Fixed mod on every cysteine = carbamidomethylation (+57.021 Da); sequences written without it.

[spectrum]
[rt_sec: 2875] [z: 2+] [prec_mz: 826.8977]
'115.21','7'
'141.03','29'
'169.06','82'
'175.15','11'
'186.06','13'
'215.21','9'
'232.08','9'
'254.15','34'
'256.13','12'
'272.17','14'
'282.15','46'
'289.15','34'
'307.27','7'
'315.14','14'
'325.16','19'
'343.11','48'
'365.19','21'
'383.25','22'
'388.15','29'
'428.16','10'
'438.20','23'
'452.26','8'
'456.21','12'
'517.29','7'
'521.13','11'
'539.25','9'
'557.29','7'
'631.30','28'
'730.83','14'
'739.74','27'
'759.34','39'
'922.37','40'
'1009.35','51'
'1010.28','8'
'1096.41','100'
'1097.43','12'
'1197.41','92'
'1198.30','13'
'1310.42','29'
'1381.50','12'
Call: SSPALTSSYQNEVGGR (confidence 99%)
PTMs: none
Formula: C68H109N21O27
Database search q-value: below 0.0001
Protein's organism: Salmonella phage
Neutral mass: 1651.781 Da
Labelled peaks: 1096.41 (y10) | 1197.41 (y11) | 1009.35 (y9) | 343.11 (b4) | 922.37 (y8) | 759.34 (y7) | 289.15 (y3) | 254.15 (b3-18) | 1310.42 (y12) | 388.15 (y4) | 631.30 (y6) | 739.74 (y14^2+) | 438.20 (b5-18) | 325.16 (b4-18) | 272.17 (b3) | 730.83 (y14-18^2+) | 315.14 (a4) | 1198.30 (y11 M+1) | 1381.50 (y13) | 456.21 (b5) | 1097.43 (y10 M+1) | 175.15 (y1 or b2) | 428.16 (a5) | 539.25 (b6-18) | 232.08 (y2) | 1010.28 (y9 M+1) | 517.29 (y5) | 557.29 (b6)

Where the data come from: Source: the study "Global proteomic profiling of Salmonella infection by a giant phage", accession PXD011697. The sample originates from Salmonella phage SPN3US. Sample conditions: material: cells; medium: M9CA medium with glucose. Digest: trypsin. The mass spectrometer used for acquisition was Orbitrap Fusion Lumos. MS2 resolution: low (0.5 m/z tolerance).